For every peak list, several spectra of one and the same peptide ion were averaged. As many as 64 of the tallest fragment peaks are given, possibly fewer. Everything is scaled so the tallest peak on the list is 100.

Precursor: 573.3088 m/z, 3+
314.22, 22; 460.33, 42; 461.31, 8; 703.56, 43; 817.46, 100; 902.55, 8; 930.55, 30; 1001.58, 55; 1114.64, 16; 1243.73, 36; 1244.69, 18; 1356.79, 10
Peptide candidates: {"GSPADRYDVLALELAK": 0.60}
Matched peaks: 314.22 [y3-NH3], 460.33 [y4], 461.31 [y4 isotope], 703.56 [y12++]

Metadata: Species: Zea mays. How were the ions fragmented? By HCD. Fragment masses are of low resolution, good to about 0.5 m/z.